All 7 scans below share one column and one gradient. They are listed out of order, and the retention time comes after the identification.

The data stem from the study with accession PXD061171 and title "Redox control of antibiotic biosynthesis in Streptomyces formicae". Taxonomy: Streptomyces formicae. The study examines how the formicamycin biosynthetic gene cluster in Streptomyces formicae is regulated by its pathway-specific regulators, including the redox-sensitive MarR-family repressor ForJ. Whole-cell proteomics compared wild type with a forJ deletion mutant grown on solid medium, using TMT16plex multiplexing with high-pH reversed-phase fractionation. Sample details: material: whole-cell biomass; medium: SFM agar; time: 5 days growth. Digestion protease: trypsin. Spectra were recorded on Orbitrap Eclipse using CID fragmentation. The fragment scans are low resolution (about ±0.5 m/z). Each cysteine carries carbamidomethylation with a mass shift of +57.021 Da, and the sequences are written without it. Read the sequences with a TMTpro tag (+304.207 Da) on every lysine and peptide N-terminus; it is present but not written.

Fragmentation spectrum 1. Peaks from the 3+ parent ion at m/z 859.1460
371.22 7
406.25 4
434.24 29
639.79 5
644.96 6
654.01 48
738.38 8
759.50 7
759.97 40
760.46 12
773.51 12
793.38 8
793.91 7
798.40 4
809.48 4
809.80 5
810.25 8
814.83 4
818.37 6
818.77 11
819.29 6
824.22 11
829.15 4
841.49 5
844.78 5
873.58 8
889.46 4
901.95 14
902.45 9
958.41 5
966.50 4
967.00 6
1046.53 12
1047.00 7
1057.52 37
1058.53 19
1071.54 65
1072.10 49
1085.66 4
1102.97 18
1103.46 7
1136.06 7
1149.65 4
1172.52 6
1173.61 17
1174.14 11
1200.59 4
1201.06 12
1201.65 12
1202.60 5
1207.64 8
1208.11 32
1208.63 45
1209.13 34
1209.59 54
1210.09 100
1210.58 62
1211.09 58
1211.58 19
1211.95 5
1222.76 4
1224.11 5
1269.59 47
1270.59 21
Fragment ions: 371.22 (y3), 798.40 (y6), 958.41 (y7), 1057.52 (y8), 1172.52 (y9), 1269.59 (y10), 901.95 (y12++), 966.50 (y13++), 1071.54 (y15++), 434.24 (b1), 773.51 (b4), 654.01 (b6++), 759.97 (b8++), 809.48 (b9++), 889.46 (b10++), 1046.53 (b12++), 1102.97 (b13++), 1201.65 (b15++), 406.25 (a1), 1058.53 (y8 iso1), 1270.59 (y10 iso1)
Putative IDs:
* EPLETKPDVCWQLPVR: 99%
RT (min): 80.5

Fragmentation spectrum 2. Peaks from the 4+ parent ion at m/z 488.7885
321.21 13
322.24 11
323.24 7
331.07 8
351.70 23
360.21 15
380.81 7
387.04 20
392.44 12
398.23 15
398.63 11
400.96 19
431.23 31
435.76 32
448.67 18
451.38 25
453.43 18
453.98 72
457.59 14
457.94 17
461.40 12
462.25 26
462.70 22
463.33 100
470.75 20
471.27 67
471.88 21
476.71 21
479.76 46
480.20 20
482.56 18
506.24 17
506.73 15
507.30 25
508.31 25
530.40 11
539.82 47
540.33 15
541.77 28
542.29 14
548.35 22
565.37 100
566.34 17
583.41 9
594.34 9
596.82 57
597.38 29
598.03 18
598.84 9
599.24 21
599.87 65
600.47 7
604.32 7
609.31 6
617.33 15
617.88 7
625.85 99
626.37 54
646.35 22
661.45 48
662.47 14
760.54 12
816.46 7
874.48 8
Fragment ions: 451.38 (y1), 508.31 (y2), 565.37 (y3), 435.76 (y6++), 471.27 (y7++), 539.82 (y8++), 596.82 (y9++), 646.35 (y10++), 431.23 (y10+++), 461.40 (b2), 548.35 (b3), 661.45 (b4), 760.54 (b5), 380.81 (b5++), 874.48 (b6), 506.24 (b7++), 541.77 (b8++), 625.85 (b10++), 463.33 (b11+++), 566.34 (y3 iso1), 662.47 (b4 iso1)
Putative IDs:
* GVSIVNHAPAHGGK: 99%
RT (min): 47.1

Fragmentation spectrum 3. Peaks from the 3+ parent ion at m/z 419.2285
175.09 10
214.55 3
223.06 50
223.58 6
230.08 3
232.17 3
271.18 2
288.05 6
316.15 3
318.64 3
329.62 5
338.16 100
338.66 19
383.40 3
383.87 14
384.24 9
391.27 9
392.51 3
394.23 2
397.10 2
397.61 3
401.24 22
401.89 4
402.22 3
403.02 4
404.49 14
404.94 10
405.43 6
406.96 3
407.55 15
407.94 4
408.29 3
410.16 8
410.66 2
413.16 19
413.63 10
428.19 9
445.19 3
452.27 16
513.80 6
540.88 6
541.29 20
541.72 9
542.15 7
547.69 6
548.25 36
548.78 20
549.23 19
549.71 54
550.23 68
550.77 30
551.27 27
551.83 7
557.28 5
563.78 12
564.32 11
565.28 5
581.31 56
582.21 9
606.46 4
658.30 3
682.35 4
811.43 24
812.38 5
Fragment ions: 175.09 (y1), 445.19 (y3), 223.06 (y3++), 338.16 (y5++), 452.27 (b1), 581.31 (b2), 682.35 (b3), 811.43 (b4), 541.29 (b6++), 428.19 (y3-NH3), 582.21 (b2 iso1), 812.38 (b4 iso1)
Putative IDs:
* FETENRR: 98%
RT (min): 37.7

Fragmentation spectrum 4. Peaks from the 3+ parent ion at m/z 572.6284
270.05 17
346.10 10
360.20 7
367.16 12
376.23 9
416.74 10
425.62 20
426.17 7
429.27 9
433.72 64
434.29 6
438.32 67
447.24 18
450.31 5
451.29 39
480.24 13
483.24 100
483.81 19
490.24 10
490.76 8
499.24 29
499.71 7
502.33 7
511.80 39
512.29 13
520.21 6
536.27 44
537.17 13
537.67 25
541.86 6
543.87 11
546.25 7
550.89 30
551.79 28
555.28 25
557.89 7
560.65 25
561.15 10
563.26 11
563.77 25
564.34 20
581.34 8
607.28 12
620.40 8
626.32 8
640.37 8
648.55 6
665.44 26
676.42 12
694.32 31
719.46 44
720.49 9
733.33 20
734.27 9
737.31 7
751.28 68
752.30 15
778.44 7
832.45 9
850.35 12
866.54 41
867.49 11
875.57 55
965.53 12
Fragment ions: 346.10 (y3), 447.24 (y4), 607.28 (y5), 694.32 (y6), 751.28 (y7), 850.35 (y8), 425.62 (y8++), 499.24 (y9++), 620.40 (b3), 719.46 (b4), 866.54 (b5), 965.53 (b6), 483.24 (b6++), 511.80 (b7++), 555.28 (b8++), 429.27 (y4-H2O), 546.25 (b8-H2O++), 626.32 (b9-H2O++), 376.23 (y7++ or a1), 720.49 (b4 iso1), 752.30 (y7 iso1), 867.49 (b5 iso1)
Putative IDs:
* VDTVFVGSCTNGR: 99%
RT (min): 65.0

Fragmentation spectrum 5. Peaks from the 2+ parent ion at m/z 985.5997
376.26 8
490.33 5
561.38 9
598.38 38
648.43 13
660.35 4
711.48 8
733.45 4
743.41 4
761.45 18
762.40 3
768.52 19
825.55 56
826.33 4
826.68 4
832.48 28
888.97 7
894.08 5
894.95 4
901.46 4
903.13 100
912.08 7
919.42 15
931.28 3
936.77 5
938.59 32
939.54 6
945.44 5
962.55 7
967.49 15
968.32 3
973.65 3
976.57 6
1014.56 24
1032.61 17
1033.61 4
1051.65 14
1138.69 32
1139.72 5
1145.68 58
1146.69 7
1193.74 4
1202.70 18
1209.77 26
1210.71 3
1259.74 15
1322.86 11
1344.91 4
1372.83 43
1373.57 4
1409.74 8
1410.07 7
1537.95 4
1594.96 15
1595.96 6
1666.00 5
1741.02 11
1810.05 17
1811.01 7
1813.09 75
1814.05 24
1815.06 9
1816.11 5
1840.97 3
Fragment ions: 598.38 (y2), 711.48 (y3), 768.52 (y4), 825.55 (y5), 938.59 (y6), 1051.65 (y7), 1138.69 (y8), 1209.77 (y9), 1322.86 (y10), 1409.74 (y11), 1537.95 (y13), 1594.96 (y14), 376.26 (b1), 490.33 (b3), 561.38 (b4), 648.43 (b5), 761.45 (b6), 832.48 (b7), 919.42 (b8), 1032.61 (b9), 1145.68 (b10), 1202.70 (b11), 1259.74 (b12), 1372.83 (b13), 903.13 (b14++), 743.41 (b6-H2O), 901.46 (b8-H2O), 1014.56 (b9-H2O), 733.45 (a6), 1344.91 (a13), 976.57 (parent-H2O++), 762.40 (b6 iso1), 939.54 (y6 iso1), 1033.61 (b9 iso1), 1139.72 (y8 iso1), 1146.69 (b10 iso1), 1210.71 (y9 iso1), 1595.96 (y14 iso1)
Putative IDs:
* AGGASLASLLGGIKF: 99%
RT (min): 106.5

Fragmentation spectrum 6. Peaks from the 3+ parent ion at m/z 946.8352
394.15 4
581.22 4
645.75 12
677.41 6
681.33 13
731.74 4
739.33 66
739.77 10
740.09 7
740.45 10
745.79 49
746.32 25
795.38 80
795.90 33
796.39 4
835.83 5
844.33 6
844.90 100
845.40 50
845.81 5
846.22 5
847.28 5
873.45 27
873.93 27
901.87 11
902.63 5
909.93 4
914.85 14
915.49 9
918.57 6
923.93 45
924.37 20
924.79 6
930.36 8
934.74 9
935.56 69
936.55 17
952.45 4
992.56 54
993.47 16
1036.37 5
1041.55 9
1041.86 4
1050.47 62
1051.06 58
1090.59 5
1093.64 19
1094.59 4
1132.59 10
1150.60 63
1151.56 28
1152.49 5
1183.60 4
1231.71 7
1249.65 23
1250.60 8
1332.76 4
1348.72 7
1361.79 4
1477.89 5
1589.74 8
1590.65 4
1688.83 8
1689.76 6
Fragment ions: 935.56 (y9), 992.56 (y10), 1093.64 (y11), 1150.60 (y12), 1249.65 (y13), 1348.72 (y14), 1477.89 (y15), 739.77 (y15++), 677.41 (b3), 1090.59 (b7), 581.22 (b8++), 645.75 (b9++), 1361.79 (b10), 681.33 (b10++), 745.79 (b11++), 1589.74 (b12), 795.38 (b12++), 1688.83 (b13), 844.90 (b13++), 873.93 (b14++), 923.93 (b15++), 952.45 (b16++), 1050.47 (b18++), 1183.60 (b21++), 1332.76 (b24++), 918.57 (y9-NH3), 1132.59 (y12-H2O), 1231.71 (y13-H2O), 1041.55 (b18-H2O++), 936.55 (y9 iso1), 993.47 (y10 iso1), 1094.59 (y11 iso1), 1151.56 (y12 iso1), 1250.60 (y13 iso1), 1590.65 (b12 iso1), 1689.76 (b13 iso1)
Putative IDs:
* RTDEQGVAEAEVVGTGPVPPALADR: 99%
RT (min): 65.8

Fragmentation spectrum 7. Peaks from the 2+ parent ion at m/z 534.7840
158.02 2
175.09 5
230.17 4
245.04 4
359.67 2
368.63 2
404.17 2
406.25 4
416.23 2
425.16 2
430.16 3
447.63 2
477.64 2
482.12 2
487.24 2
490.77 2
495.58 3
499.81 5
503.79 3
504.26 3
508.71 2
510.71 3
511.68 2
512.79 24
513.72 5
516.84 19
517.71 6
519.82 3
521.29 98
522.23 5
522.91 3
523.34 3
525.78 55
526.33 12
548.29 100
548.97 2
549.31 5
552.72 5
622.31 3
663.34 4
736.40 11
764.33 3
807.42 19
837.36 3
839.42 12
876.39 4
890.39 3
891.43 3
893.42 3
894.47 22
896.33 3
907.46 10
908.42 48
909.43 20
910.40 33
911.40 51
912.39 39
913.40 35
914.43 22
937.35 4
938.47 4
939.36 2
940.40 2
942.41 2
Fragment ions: 175.09 (y1), 548.29 (y5), 663.34 (y6), 406.25 (b1), 521.29 (b2), 622.31 (b3), 736.40 (b4), 807.42 (b5), 894.47 (b6), 245.04 (y2-NH3), 430.16 (y4-NH3), 876.39 (b6-H2O), 525.78 (parent-H2O++), 522.23 (b2 iso1)
Putative IDs:
* TDTNASR: 99%
RT (min): 22.8